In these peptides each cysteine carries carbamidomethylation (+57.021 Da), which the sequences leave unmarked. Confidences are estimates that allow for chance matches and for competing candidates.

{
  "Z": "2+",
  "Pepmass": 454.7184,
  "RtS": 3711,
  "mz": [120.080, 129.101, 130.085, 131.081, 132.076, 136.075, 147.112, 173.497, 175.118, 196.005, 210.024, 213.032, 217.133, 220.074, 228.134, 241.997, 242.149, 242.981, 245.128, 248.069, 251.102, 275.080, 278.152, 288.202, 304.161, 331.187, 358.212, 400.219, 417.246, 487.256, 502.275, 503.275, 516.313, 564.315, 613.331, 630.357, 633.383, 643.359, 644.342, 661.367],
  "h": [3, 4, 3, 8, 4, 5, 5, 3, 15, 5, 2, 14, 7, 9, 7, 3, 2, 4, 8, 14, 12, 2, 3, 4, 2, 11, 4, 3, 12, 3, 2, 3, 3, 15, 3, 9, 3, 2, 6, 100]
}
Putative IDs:
1. SCPFLER [99%]
PTMs: only the fixed ones; Chemical formula: C39H61N11O12S; Calculated mass: 907.4222 Da; Precursor error: +0.1 ppm; Bonds covered: 5 of 6; Species: Mus musculus; Order not fixed by the main ion series: S1-C2
Fragment ions: 175.118 (y1); 304.161 (y2); 417.246 (y3); 564.315 (y4); 661.367 (y5); 331.187 (y5++); 248.069 (b2); 400.219 (y3-NH3); 643.359 (y5-H2O); 644.342 (y5-NH3); 220.074 (a2); 217.133 (internal PF-CO); 245.128 (internal PF); 358.212 (internal PFL); 487.256 (internal PFLE); 120.080 (imm. F)

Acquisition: Material from Mus musculus was analysed. Cleavage enzyme: trypsin. Peptides were fragmented with HCD and the spectra were recorded on Orbitrap Fusion Lumos.